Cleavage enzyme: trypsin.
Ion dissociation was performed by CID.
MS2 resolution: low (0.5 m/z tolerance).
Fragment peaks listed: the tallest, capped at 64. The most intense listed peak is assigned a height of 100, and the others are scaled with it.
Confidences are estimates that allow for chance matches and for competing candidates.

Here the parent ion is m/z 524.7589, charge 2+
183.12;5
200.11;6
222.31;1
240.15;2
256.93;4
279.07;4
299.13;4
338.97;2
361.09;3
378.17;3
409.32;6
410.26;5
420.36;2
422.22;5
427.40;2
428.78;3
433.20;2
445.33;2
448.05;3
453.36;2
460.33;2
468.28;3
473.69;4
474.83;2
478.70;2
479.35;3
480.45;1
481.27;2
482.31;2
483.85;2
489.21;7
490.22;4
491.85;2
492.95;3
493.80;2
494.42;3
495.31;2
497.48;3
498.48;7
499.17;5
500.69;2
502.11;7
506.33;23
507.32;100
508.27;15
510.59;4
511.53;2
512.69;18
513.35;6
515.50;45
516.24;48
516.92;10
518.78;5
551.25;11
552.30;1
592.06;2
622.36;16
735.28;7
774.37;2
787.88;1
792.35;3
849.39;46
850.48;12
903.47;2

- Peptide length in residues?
  Its length is 10 residues.

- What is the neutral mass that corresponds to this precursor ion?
  Applying (m/z − 1.00728) × 2 yields 1047.503 Da.

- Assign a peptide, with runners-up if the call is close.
  AQGGLAEM[Oxidation]QK 0.99

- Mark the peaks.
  [(422.22, "y3"), (551.25, "y4"), (622.36, "y5"), (735.28, "y6"), (792.35, "y7"), (849.39, "y8"), (489.21, "y9 2+"), (200.11, "b2"), (183.12, "b2-NH3"), (240.15, "b3-NH3"), (409.32, "b5-H2O"), (516.24, "precursor-H2O 2+"), (552.30, "y4 isotope"), (850.48, "y8 isotope")]

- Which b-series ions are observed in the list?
  b2.

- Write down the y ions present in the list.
  y3, y4, y5, y6, y7, y8 and y9.

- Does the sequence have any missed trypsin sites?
  There are none.

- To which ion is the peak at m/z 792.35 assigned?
  That's y7 at m/z 792.35, in other words the last 7 residues (GLAEMQK), charge 1+.